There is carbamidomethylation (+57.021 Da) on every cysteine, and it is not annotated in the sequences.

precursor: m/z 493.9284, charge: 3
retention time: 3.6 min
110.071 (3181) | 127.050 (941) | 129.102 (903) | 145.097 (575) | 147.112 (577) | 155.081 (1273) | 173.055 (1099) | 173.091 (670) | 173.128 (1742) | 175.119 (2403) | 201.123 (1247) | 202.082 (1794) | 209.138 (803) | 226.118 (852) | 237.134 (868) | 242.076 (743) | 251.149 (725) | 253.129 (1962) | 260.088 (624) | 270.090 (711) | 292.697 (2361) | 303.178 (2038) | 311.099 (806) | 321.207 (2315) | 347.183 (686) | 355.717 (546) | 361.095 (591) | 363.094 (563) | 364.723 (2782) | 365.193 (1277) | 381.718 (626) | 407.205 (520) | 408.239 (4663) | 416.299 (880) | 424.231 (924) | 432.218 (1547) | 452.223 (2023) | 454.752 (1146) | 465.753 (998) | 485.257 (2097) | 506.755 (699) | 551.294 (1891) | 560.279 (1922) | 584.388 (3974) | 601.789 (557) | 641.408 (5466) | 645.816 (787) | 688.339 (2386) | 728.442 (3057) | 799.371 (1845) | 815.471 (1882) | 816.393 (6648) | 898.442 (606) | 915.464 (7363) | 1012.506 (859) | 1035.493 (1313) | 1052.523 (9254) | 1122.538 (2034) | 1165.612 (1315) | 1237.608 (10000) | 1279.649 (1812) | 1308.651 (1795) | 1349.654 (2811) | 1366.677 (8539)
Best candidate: LSNLHVQQQEQR
Probability correct: 99%
Also possible: none close
Elemental formula: C61H102N22O21 | Monoisotopic mass: 1478.7590 Da | Error: +3.0 ppm | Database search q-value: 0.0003 | Observed mass: 1478.763 Da | Residues whose order the peaks leave open: none
Marked peaks: 175.12 y_1 | 303.18 y_2 | 432.22 y_3 | 560.28 y_4 | 688.34 y_5 | 816.39 y_6 | 915.46 y_7 | 1052.52 y_8 | 1165.61 y_9 | 1279.65 y_10 | 1366.68 y_11 | 201.12 b_2 | 799.37 y_6-NH3 | 898.44 y_7-NH3 | 1035.49 y_8-NH3 | 1349.65 y_11-NH3 | 173.13 a_2 | 202.08 SN internal | 209.14 HV-CO internal | 237.13 HV internal | 251.15 LH internal | 365.19 NLH internal | 452.22 SNLH internal | 110.07 H immonium

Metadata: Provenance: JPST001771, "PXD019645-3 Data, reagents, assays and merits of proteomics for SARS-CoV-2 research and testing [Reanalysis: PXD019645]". Experimental condition: material: cells. Cleaved with trypsin. The data come from Orbitrap Fusion Lumos.